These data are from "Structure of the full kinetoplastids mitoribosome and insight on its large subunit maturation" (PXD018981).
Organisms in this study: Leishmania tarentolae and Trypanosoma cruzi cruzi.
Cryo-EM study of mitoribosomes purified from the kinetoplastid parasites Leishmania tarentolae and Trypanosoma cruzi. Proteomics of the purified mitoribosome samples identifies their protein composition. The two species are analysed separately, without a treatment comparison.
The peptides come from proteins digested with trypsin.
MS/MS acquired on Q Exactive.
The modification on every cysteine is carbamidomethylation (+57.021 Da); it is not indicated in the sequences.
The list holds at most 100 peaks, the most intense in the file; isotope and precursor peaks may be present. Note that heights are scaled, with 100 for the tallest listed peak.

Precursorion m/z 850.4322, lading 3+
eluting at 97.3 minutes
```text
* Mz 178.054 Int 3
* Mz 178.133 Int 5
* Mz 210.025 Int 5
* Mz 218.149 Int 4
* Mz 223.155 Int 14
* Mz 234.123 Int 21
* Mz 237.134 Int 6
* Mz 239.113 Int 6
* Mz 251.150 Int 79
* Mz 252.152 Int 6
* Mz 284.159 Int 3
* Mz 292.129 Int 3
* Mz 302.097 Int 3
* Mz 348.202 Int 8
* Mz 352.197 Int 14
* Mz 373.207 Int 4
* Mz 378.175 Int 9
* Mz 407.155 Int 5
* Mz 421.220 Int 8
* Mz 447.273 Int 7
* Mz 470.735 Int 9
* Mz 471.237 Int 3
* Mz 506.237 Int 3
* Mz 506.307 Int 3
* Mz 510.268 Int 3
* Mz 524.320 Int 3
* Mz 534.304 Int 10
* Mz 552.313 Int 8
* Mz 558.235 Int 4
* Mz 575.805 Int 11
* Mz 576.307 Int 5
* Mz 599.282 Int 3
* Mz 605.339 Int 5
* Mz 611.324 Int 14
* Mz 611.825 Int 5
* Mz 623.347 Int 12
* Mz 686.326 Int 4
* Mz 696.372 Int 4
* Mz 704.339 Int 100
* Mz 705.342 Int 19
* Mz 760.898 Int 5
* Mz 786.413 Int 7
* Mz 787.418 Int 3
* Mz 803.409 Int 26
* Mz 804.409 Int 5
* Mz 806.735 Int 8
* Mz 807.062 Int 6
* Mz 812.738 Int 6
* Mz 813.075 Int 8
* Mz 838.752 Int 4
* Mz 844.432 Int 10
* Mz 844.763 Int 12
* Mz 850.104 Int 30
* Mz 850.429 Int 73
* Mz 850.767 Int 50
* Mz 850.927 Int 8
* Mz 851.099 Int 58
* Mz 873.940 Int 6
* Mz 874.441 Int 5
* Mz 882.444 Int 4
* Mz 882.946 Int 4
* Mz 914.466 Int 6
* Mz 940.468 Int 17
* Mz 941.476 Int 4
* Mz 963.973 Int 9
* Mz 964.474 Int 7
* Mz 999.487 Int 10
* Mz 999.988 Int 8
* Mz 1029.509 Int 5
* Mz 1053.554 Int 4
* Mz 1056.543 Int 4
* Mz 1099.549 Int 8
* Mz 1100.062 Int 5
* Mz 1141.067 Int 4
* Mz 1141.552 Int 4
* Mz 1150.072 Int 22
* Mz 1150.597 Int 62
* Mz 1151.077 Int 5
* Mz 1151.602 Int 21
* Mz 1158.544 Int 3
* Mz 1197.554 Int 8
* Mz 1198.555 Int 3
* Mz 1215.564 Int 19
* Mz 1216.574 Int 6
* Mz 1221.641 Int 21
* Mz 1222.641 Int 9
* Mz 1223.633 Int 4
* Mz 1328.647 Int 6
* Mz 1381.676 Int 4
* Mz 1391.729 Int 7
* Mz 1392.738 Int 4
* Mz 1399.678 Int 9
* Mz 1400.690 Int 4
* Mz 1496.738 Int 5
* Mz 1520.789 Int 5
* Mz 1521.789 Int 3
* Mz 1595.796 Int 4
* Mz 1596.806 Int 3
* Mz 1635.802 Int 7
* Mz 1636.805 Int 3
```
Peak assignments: 218.149 -> y2; 378.175 -> y3; 506.237 -> y4; 704.339 -> y6; 803.409 -> y7; 940.468 -> y8; 470.735 -> y8^2; 1053.554 -> y9; 1150.597 -> y10; 575.805 -> y10^2; 1221.641 -> y11; 611.324 -> y11^2; 1391.729 -> y13; 696.372 -> y13^2; 1520.789 -> y14; 760.898 -> y14^2; 1635.802 -> y15; 882.444 -> y16^2; 963.973 -> y17^2; 999.487 -> y18^2; 1099.549 -> y20^2; 1150.072 -> y21^2; 812.738 -> y22^3; 251.150 -> b2; 352.197 -> b3; 552.313 -> b5; 623.347 -> b6; 786.413 -> b7; 914.466 -> b8; 1029.509 -> b9; 1158.544 -> b10; 1215.564 -> b11; 1328.647 -> b12; 1399.678 -> b13; 1496.738 -> b14; 873.940 -> b16^2; 686.326 -> y6-H2O; 1141.067 -> y21-H2O^2; 1141.552 -> y21-NH3^2; 421.220 -> b4-H2O; 534.304 -> b5-H2O; 605.339 -> b6-H2O; 1197.554 -> b11-H2O; 599.282 -> b11-H2O^2; 1381.676 -> b13-H2O; 223.155 -> a2; 524.320 -> a5; 844.432 -> p-H2O^3; 850.429 -> p^3; 237.134 -> int HV; 239.113 -> int HT; 292.129 -> int YQ; 302.097 -> int DEG; 348.202 -> int PLH; 373.207 -> int TSLA; 407.155 -> int YQD; 447.273 -> int PLHV; 558.235 -> int PTQCA; 252.152 -> b2 iso1; 471.237 -> y8^2 iso1; 576.307 -> y10^2 iso1; 611.825 -> y11^2 iso1; 705.342 -> y6 iso1; 787.418 -> b7 iso1; 804.409 -> y7 iso1; 813.075 -> y22^3 iso1; 844.763 -> p-H2O^3 iso1; 850.767 -> p^3 iso1; 851.099 -> p^3 iso2; 874.441 -> b16^2 iso1; 882.946 -> y16^2 iso1; 941.476 -> y8 iso1; 964.474 -> y17^2 iso1; 999.988 -> y18^2 iso1; 1151.602 -> y10 iso1; 1198.555 -> b11-H2O iso1; 1216.574 -> b11 iso1; 1222.641 -> y11 iso1; 1392.738 -> y13 iso1; 1400.690 -> b13 iso1; 1521.789 -> y14 iso1; 1636.805 -> y15 iso1
Ranking:
1. LHTSLAYQDEGIAPLHVPTQCAK (almost certain, 99%)
Modifications: only the fixed ones; Elemental formula: C112H177N31O35S; Residues whose order the peaks leave open: S4-L5, P18-T19, A22-K23